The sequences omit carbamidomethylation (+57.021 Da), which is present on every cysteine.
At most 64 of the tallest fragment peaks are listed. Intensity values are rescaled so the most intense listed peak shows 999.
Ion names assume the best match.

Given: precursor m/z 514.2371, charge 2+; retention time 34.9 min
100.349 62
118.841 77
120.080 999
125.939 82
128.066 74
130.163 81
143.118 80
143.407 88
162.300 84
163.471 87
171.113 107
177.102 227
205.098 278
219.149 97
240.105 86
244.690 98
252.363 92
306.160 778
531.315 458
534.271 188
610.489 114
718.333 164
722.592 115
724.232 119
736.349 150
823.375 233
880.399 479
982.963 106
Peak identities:
immonium F 120.080
a2 177.102
b2 205.098
y2 306.160
y4 534.271
y5-18 718.333
y5 736.349
y6 823.375
y7 880.399
Rank 1: FGSW(ox)LDMR [90%]
Modified residues: oxidation on W4
Calculated mass: 1026.4593 Da
Matched intensity: 62%
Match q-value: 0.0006
Source protein: SprB (sprB, A1E5U5)
Protein positions: 743-750
Organism: Flavobacterium johnsoniae
Neutral mass: 1026.460 Da

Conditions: Derived from Flavobacterium johnsoniae UW101. Conditions of this sample: strain: UW101; extract: SDS-PAGE gel bands, trypsin digest. The protease used was trypsin. The mass spectrometer used for acquisition was Orbitrap Fusion Lumos.